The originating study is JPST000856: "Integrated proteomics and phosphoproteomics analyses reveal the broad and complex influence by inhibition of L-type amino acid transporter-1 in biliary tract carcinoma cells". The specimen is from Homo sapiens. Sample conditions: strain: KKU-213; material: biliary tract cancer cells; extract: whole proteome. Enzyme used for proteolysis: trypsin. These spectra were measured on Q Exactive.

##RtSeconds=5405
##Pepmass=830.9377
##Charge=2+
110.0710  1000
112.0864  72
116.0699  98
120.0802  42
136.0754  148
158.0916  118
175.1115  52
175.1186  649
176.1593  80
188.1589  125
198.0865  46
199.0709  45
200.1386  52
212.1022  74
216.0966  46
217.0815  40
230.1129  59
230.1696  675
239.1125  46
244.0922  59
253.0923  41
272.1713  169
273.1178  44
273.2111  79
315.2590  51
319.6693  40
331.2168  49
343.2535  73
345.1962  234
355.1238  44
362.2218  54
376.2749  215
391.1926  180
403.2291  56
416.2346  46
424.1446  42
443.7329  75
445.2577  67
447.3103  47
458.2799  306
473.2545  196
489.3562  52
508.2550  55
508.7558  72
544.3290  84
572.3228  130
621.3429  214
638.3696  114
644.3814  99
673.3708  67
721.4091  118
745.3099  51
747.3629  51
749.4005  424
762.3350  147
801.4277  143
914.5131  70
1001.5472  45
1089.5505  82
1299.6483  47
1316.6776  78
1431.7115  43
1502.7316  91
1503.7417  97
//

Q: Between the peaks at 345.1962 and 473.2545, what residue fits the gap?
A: The gap equals 128.0583 and corresponds to glutamine (Q), which has a residue mass of 128.0586.

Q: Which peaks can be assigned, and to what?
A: 175.1186 y1+ +R | 403.2291 y3+ +LD | 747.3629 y6+ +SQE | 1089.5505 y9+ +TQL | 1316.6776 y11+ +QV | 345.1962 b1+ +[TMT6plex]-D | 473.2545 b2+ +Q | 572.3228 b3+ +V | 673.3708 b4+ +T | 801.4277 b5+ +Q | 914.5131 b6+ +L | 1001.5472 b7+ +S | 158.0916 y1-NH3+ | 273.1178 y2-NH3+ | 1299.6483 y11-NH3+ | 445.2577 a2+ | 544.3290 a3+ | 112.0864 Imm-R-NH3 | 230.1696 whole tag

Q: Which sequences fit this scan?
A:
1. [TMT6plex]-DQVTQLSQELDR (confidence 99%)

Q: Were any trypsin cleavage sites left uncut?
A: None present.

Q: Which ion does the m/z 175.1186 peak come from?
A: m/z: 175.1186 | Ion: y1+ | Description: the last residue (R), charge 1+